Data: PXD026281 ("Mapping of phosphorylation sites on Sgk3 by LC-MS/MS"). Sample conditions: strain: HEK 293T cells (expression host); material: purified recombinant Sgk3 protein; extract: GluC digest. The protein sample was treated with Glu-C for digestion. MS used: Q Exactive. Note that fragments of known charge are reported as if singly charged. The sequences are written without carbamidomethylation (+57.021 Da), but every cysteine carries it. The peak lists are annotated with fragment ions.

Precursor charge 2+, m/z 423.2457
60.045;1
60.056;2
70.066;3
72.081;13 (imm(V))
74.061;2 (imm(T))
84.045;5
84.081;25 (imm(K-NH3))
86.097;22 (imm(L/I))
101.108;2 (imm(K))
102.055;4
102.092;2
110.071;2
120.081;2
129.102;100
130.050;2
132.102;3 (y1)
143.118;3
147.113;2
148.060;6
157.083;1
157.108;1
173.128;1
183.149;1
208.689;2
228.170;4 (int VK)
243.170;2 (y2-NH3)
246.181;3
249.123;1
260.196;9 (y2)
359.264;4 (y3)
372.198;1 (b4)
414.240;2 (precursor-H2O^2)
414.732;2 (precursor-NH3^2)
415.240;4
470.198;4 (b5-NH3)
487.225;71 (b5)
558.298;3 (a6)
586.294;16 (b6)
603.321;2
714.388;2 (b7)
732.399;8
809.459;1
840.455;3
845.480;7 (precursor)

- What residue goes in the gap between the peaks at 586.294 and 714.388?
  The difference is 128.094, which corresponds to lysine (K), residue mass 128.095.

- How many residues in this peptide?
  It contains 8 residues.

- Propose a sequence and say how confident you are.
  1. RGTGDVKL | confident

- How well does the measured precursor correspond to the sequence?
  The calculated m/z comes out at 423.2456, for an error of +0.2 ppm.